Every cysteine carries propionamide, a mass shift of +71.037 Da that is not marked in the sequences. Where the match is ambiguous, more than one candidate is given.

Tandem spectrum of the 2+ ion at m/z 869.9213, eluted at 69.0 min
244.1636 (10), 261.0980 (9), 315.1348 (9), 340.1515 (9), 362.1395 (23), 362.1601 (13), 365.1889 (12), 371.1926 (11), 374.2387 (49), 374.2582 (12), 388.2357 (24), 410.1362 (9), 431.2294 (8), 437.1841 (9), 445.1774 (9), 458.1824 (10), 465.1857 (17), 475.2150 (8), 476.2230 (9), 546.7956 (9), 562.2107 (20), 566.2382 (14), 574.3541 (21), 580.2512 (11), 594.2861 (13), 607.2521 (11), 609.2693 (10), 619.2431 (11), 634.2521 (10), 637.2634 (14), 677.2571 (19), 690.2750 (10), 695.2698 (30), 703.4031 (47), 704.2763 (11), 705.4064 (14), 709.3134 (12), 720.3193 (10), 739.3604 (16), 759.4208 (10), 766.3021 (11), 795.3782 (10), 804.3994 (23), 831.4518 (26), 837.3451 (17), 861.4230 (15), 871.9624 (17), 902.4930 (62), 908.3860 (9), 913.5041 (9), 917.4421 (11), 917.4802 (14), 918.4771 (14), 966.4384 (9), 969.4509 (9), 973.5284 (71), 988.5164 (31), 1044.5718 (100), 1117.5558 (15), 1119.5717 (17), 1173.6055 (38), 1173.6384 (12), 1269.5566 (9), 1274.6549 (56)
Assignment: GFMETEAAAQESLGLGK
Assignment confidence: 99%
Mods: none
Theoretical neutral mass: 1737.8244 Da
Precursor error: +2.1 ppm
Share of listed intensity explained: 53%
Cleavages seen: 9 of 16
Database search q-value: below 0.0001
Protein: Liprin-alpha-2 (PPFIA2, O75334)
Protein positions: 851-867
Species: Homo sapiens
Annotation:
244.1636 10 ?
261.0980 9 ?
315.1348 9 ?
340.1515 9 ?
362.1395 23 internal-MET
362.1601 13 ?
365.1889 12 ?
371.1926 11 ?
374.2387 49 y4
374.2582 12 ?
388.2357 24 ?
410.1362 9 ?
431.2294 8 ?
437.1841 9 a4
445.1774 9 ?
458.1824 10 ?
465.1857 17 b4
475.2150 8 ?
476.2230 9 ?
546.7956 9 ?
562.2107 20 ?
566.2382 14 b5
574.3541 21 y6
580.2512 11 ?
594.2861 13 ?
607.2521 11 ?
609.2693 10 ?
619.2431 11 ?
634.2521 10 ?
637.2634 14 ?
677.2571 19 b6-H2O
690.2750 10 ?
695.2698 30 b6
703.4031 47 y7
704.2763 11 ?
705.4064 14 ?
709.3134 12 ?
720.3193 10 ?
739.3604 16 ?
759.4208 10 ?
766.3021 11 b7
795.3782 10 ?
804.3994 23 ?
831.4518 26 y8
837.3451 17 b8
861.4230 15 parent-NH3 2+
871.9624 17 ?
902.4930 62 y9
908.3860 9 b9
913.5041 9 ?
917.4421 11 ?
917.4802 14 ?
918.4771 14 ?
966.4384 9 ?
969.4509 9 ?
973.5284 71 y10
988.5164 31 ?
1044.5718 100 y11
1117.5558 15 ?
1119.5717 17 ?
1173.6055 38 y12
1173.6384 12 ?
1269.5566 9 ?
1274.6549 56 y13
Likely interfering peptide: LEQSYEALCELAAAR, charge 2, m/z 869.43; its peaks: b3 371.19, y7 804.40, y8 917.48, y9 988.52

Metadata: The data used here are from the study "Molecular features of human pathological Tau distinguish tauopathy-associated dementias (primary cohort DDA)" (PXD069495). The sample analysed here came from Homo sapiens. Digestion: trypsin. Instrument = timsTOF Pro.